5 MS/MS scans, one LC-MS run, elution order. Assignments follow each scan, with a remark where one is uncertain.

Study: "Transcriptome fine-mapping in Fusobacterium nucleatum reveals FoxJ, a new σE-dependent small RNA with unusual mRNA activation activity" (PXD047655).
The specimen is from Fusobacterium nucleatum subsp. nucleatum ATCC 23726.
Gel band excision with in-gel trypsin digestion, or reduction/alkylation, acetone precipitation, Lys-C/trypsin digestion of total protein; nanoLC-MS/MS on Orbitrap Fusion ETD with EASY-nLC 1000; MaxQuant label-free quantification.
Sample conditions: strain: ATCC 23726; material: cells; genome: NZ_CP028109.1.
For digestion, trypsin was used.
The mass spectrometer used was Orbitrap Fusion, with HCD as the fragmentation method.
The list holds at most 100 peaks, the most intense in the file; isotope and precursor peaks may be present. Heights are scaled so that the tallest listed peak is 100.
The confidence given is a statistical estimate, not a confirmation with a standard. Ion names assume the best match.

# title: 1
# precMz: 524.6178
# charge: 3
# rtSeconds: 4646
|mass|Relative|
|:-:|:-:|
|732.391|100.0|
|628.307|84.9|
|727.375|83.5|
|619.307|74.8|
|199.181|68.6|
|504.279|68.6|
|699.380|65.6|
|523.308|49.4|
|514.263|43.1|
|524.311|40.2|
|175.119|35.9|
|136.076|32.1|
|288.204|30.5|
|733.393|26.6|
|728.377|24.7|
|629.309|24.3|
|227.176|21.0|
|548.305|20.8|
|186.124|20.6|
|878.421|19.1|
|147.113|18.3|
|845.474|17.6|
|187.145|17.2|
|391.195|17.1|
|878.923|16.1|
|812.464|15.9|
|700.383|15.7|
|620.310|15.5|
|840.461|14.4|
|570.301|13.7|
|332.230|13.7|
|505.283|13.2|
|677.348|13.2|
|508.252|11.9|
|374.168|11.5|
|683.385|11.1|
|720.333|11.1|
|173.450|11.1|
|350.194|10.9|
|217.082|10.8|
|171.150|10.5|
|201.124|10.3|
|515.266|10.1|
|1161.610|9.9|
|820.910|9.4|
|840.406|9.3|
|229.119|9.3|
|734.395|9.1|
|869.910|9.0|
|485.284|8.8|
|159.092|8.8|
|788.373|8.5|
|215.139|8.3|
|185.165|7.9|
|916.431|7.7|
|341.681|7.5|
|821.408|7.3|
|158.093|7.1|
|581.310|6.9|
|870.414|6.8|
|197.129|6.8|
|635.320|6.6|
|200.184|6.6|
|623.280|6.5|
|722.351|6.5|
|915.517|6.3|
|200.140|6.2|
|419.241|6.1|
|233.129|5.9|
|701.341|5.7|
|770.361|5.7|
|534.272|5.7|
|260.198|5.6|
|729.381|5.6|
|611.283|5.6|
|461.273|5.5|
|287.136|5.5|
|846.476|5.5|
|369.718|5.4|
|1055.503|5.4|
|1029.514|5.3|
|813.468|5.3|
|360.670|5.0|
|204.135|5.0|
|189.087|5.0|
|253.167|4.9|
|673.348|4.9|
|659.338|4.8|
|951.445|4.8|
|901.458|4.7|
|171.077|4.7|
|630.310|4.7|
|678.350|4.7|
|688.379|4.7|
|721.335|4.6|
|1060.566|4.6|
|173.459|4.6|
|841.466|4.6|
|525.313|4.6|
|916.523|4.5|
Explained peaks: 175.119: y1, 391.195: y3, 504.279: y4, 619.307: y5, 732.391: y6, 845.474: y7, 514.263: b4, 628.307: b5, 727.375: b6, 840.461: b7, 158.093: y1-NH3, 287.136: y2-NH3, 374.168: y3-NH3, 253.167: b2-NH3, 611.283: b5-NH3, 699.380: a6, 812.464: a7, 189.087: internal SE-CO, 199.181: internal II-CO, 201.124: internal IS, 217.082: internal SE, 227.176: internal II, 229.119: internal ID, 200.184: internal II-CO 13C, 505.283: y4 13C, 515.266: b4 13C, 620.310: y5 13C, 629.309: b5 13C, 630.310: b5 13C2, 700.383: a6 13C, 728.377: b6 13C, 729.381: b6 13C2, 733.393: y6 13C, 734.395: y6 13C2, 813.468: a7 13C, 841.466: b7 13C, 846.476: y7 13C
Shortlist: {"IREN[+0.9840]NVIIDISER": "95%"}
Bonds covered: 8 of 12
Protein match: Glycine--tRNA ligase beta subunit (glyS, Q8RH44)
Protein's organism: Fusobacterium nucleatum
Residues the ladder does not order: I1-N4, S11-E12

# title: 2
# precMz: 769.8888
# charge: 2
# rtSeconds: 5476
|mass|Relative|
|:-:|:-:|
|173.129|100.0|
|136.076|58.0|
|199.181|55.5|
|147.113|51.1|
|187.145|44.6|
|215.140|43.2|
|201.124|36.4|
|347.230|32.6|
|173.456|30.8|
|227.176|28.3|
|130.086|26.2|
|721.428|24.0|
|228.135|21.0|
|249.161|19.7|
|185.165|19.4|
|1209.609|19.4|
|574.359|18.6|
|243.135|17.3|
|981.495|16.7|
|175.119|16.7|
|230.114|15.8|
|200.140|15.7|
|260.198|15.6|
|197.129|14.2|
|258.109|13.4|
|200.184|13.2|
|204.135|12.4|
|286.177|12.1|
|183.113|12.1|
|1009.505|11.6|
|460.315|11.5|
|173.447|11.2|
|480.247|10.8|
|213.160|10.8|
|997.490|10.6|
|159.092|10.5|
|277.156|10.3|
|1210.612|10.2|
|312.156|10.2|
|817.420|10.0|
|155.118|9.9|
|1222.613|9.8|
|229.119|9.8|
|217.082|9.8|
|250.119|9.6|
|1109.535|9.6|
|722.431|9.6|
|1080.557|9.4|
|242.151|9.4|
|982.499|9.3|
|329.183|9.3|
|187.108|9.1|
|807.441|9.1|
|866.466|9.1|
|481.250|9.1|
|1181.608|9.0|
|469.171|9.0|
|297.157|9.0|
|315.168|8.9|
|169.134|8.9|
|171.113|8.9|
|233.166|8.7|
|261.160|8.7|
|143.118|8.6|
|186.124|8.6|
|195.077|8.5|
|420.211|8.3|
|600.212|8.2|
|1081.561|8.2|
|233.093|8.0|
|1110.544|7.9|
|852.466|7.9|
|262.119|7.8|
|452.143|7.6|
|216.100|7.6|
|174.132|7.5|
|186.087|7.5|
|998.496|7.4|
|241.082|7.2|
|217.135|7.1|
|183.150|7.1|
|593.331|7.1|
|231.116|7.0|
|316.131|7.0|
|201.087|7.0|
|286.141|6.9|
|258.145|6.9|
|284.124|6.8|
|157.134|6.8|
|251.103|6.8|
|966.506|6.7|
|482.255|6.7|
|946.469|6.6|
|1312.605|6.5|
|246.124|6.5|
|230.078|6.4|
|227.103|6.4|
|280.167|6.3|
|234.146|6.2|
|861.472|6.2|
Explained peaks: 147.113: y1, 260.198: y2, 347.230: y3, 460.315: y4, 574.359: y5, 721.428: y6, 852.466: y7, 966.506: y8, 1080.557: y9, 201.124: b2, 329.183: b3, 130.086: y1-NH3, 183.113: b2-H2O, 312.156: b3-NH3, 173.129: a2, 297.157: internal NIS-H2O, 315.168: internal NIS, 174.132: a2 13C, 722.431: y6 13C, 1081.561: y9 13C
Shortlist: {"SIQENNMFNISIK picked at isotope +1": "99%"}
Bonds covered: 11 of 12
Protein match: Uncharacterized protein (HMPREF0397_0938, D5RCK3)
Protein's organism: Fusobacterium nucleatum
Residues the ladder does not order: S1-I2

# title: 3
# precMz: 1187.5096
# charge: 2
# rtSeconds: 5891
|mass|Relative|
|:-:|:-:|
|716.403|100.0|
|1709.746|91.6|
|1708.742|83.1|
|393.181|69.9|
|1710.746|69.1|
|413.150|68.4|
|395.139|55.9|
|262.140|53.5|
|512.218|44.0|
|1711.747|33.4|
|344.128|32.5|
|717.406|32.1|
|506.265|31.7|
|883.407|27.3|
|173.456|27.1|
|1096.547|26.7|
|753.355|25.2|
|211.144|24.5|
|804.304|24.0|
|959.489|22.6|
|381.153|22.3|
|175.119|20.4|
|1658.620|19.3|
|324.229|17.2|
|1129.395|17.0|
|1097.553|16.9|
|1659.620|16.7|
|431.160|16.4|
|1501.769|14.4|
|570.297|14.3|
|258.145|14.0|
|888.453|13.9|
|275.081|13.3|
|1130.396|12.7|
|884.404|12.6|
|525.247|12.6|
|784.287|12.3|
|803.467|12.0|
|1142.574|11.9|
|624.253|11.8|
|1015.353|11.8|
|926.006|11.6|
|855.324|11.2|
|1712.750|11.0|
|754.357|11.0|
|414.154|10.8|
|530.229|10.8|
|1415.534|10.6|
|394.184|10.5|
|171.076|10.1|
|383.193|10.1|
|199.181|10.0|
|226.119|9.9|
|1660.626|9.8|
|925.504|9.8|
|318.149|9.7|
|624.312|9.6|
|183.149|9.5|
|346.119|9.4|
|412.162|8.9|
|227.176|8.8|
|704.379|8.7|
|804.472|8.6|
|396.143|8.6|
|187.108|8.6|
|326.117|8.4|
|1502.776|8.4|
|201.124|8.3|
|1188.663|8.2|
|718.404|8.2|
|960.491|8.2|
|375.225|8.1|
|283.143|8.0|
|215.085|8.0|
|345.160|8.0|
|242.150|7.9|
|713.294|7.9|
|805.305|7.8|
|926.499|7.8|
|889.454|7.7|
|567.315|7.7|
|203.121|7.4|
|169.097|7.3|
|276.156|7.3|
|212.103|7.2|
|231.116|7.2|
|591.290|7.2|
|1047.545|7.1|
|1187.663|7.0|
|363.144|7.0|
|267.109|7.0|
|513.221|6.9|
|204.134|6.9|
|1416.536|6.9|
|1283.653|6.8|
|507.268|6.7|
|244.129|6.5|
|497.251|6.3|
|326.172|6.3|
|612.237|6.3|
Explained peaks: 262.140: y2, 393.181: y3, 506.265: y4, 716.403: y6, 888.453: y8, 959.489: y9, 1096.547: y10, 344.128: b3, 431.160: b4, 530.229: b5, 804.304: b7, 1415.534: b12, 1658.620: b15, 244.129: y2-H2O, 326.117: b3-H2O, 413.150: b4-H2O, 512.218: b5-H2O, 215.085: a2, 169.097: internal SV-H2O, 183.149: internal PL-CO, 187.108: internal SV, 199.181: internal LI-CO, 201.124: internal VT, 211.144: internal PL, 227.176: internal LI, 275.081: internal NC[+57.0215], 324.229: internal PLI, 326.172: internal DPL, 346.119: internal NC[+57.0215]A, 381.153: internal HAGD, 383.193: internal GDPL, 570.297: internal PLIMD, 394.184: y3 13C, 414.154: b4-H2O 13C, 507.268: y4 13C, 513.221: b5-H2O 13C, 717.406: y6 13C, 718.404: y6 13C2, 805.305: b7 13C, 889.454: y8 13C, 960.491: y9 13C, 1097.553: y10 13C, 1416.536: b12 13C, 1659.620: b15 13C, 1660.626: b15 13C2
Shortlist: {"C[+39.9949]VTSVNC[+57.0215]AC[+57.0215]GWHAGDPLIMDK": "70%"}

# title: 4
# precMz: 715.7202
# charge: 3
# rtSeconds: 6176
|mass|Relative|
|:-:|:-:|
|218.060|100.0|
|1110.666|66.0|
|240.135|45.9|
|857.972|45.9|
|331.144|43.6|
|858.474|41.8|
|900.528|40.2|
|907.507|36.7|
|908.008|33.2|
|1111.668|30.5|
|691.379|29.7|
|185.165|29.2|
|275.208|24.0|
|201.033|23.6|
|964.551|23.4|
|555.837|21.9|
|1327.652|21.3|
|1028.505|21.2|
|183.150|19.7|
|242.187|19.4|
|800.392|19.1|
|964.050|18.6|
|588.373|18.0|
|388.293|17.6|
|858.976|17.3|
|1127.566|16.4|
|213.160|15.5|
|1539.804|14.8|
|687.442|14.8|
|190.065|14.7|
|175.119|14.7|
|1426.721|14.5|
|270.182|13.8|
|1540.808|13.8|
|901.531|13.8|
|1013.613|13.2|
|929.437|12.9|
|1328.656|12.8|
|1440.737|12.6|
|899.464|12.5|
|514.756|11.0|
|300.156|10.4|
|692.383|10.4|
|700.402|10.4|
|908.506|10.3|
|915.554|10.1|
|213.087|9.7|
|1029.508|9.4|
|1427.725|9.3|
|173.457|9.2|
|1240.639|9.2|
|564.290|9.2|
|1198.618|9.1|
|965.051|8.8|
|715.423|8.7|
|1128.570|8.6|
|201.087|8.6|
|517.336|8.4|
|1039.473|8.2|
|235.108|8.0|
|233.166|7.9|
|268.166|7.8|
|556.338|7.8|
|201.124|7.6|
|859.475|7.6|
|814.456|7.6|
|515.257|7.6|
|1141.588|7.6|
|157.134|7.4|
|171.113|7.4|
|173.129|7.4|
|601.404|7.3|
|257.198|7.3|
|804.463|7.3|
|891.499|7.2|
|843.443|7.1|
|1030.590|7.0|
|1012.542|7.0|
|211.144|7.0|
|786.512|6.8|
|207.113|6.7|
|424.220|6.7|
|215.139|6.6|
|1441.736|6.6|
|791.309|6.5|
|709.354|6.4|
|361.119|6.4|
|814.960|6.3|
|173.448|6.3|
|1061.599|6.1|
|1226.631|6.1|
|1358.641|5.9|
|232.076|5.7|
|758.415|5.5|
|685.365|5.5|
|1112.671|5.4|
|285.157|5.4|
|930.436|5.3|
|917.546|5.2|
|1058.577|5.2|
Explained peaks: 275.208: y2, 388.293: y3, 517.336: y4, 588.373: y5, 687.442: y6, 786.512: y7, 915.554: y8, 1030.590: y9, 700.402: y12(2+), 814.456: y14(2+), 857.972: y15(2+), 907.507: y16(2+), 964.050: y17(2+), 218.060: b2, 331.144: b3, 1358.641: b12, 257.198: y2-H2O, 190.065: a2, 270.182: internal VVA, 300.156: internal VAE, 814.960: y14(2+) 13C, 858.474: y15(2+) 13C, 858.976: y15(2+) 13C2, 859.475: y15(2+) 13C3, 908.008: y16(2+) 13C, 908.506: y16(2+) 13C2, 964.551: y17(2+) 13C, 965.051: y17(2+) 13C2
Shortlist: {"GC[+57.0215]LVSIDRNVDEVVAELKK picked at isotope +1": "99%"}
Bonds covered: 13 of 18
Protein match: Carbamoyl phosphate synthase small chain (carA, Q8RG87)
Protein's organism: Fusobacterium nucleatum
Residues the ladder does not order: G1-C2, I6-D7, R8-V10

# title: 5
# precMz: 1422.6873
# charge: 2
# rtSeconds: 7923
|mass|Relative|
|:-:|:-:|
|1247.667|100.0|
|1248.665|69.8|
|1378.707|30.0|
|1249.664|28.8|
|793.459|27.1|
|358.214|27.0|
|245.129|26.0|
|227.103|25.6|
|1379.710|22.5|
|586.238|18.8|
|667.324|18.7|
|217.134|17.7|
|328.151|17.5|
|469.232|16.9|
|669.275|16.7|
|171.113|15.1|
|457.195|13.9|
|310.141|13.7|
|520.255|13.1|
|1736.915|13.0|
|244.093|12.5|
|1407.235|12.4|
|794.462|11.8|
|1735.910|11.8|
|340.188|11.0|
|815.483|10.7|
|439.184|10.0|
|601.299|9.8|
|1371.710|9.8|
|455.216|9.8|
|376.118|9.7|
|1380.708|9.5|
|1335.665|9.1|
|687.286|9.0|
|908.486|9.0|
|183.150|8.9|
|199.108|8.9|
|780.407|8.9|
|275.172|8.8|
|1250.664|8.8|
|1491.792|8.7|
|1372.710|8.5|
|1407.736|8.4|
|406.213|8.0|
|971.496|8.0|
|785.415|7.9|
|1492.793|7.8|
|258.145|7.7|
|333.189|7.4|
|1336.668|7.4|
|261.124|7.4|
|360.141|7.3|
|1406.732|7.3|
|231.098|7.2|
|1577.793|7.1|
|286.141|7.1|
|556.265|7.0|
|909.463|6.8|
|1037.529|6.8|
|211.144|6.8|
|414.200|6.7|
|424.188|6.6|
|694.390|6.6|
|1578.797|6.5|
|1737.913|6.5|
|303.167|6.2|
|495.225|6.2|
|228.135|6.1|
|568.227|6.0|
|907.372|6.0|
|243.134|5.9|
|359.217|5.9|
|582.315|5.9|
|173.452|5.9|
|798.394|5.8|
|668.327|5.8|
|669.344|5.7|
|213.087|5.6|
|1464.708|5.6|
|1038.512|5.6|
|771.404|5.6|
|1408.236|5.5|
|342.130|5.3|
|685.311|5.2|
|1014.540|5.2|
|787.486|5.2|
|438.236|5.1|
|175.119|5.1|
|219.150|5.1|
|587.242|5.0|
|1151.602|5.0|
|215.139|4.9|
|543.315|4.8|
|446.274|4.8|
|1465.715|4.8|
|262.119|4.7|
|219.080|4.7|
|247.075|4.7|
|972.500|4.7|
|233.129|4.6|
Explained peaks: 275.172: y2, 406.213: y3, 520.255: y4, 667.324: y5, 780.407: y6, 1335.665: y11, 1464.708: y12, 1577.793: y13, 258.145: y2-NH3, 219.150: a2, 668.327: y5 13C, 1336.668: y11 13C, 1465.715: y12 13C, 1578.797: y13 13C
Shortlist: {"VFPETEETYGIIESPLEEIFNMQK picked at isotope +1": "90%"}
Bonds covered: 8 of 23
Protein match: Probable D-serine dehydratase (dsdA, Q8RFX6)
Protein's organism: Fusobacterium nucleatum
Residues the ladder does not order: V1-I11, S14-E18, Q23-K24